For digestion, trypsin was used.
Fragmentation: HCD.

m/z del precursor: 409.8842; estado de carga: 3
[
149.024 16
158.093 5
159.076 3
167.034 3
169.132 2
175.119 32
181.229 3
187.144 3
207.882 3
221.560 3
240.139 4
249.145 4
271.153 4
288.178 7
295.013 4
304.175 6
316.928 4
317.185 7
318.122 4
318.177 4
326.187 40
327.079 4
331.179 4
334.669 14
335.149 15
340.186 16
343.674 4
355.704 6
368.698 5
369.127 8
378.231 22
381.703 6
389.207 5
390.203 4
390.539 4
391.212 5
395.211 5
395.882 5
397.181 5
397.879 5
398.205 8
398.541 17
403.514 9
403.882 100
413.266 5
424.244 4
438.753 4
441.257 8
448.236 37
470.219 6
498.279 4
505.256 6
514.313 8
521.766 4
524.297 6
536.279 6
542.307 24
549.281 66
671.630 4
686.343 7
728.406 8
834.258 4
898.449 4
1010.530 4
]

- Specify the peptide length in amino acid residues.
  9 residues.

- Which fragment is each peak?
  175.119 [y1 +R], 335.149 [y2 +C(+57.02)], 448.236 [y3 +L], 549.281 [y4 +T], 686.343 [y5 +H], 343.674 [y5++], 441.257 [b3 +(+42.01)-RNK], 542.307 [b4 +T], 340.186 [b5++ +H], 158.093 [y1-NH3], 318.122 [y2-NH3], 334.669 [y5-H2O++], 898.449 [y7-NH3], 524.297 [b4-H2O], 331.179 [b5-H2O++], 381.703 [b6-H2O++], 413.266 [a3], 514.313 [a4], 403.882 [parent-H2O+++]

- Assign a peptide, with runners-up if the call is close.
  (+42.01)-RNKTHTLC(+57.02)R [95%]

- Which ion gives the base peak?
  Peak m/z 403.882 -> parent-H2O+++: the whole peptide after loss of water.

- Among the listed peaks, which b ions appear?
  b3, b4 and b5.